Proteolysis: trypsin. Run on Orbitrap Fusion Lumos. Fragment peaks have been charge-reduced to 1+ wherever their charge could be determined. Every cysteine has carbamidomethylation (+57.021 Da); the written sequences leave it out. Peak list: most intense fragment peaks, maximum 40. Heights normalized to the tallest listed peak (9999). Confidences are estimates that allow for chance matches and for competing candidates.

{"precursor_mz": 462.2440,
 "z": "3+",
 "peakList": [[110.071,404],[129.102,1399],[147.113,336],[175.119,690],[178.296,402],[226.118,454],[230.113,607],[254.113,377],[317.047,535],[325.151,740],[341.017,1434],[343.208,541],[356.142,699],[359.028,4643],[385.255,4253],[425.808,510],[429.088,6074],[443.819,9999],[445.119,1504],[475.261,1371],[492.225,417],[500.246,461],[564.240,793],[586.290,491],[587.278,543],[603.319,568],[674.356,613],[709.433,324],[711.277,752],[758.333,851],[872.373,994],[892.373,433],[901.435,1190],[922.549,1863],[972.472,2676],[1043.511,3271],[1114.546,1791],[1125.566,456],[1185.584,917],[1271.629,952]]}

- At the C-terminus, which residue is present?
  The residue is arginine (R).

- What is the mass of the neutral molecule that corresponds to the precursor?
  The value is 1383.710 Da, the product of (m/z − 1.00728) and 3.

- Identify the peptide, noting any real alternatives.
  IDRDEENKPIR
Est. probability: 99%

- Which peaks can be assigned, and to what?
  * 175.119 = y1
* 385.255 = y3
* 492.225 = b8-NH3²⁺
* 500.246 = b4
* 758.333 = b6
* 872.373 = b7
* 1271.629 = y10

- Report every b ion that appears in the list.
  b4, b6 and b7.

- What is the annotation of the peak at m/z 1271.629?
  The identity of the m/z 1271.629 peak is y10: the last 10 residues (DRDEENKPIR), charge 1+.

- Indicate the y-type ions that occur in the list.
  y1, y3 and y10.